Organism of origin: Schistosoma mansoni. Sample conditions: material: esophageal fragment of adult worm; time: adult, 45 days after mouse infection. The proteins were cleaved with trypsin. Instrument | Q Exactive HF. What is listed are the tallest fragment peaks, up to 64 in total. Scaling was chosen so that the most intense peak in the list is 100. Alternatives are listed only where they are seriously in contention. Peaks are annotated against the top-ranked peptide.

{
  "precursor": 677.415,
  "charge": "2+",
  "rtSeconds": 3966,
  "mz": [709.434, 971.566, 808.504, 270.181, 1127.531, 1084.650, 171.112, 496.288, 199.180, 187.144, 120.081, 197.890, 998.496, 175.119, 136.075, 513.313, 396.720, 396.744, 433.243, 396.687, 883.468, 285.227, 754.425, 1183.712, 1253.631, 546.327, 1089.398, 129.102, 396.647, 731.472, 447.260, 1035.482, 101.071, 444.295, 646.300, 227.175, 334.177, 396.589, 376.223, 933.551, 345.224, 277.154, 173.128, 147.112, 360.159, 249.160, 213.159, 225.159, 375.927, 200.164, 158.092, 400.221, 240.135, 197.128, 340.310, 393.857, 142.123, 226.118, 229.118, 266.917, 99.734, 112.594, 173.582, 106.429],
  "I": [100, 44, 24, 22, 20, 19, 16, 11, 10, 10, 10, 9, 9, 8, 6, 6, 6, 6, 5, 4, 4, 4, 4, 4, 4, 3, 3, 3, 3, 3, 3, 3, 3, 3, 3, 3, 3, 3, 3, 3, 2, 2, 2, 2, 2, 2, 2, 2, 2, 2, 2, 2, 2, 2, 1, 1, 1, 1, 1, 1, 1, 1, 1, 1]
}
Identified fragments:
- 175.119: y1
- 513.313: y4
- 709.434: y6
- 808.504: y7
- 971.566: y8
- 1084.650: y9
- 1183.712: y10
- 171.112: b2
- 270.181: b3
- 546.327: b5
- 158.092: y1-NH3
- 496.288: y4-NH3
- 197.128: internal-VP
- 213.159: internal-VI
- 226.118: internal-PQ
- 249.160: internal-IY-CO
- 277.154: internal-IY
- 376.223: internal-VIY
- 101.071: immonium Q
- 136.075: immonium Y
Possible peptides:
* AVVIYVPVPQLR: almost certain, 99%
Modifications: none
Theoretical neutral mass: 1352.8180 Da
Intensity explained: 62%
Backbone bonds with an ion: 7 of 11
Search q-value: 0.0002
Residues the ladder does not order: A1-V2, P7-V8, P9-L11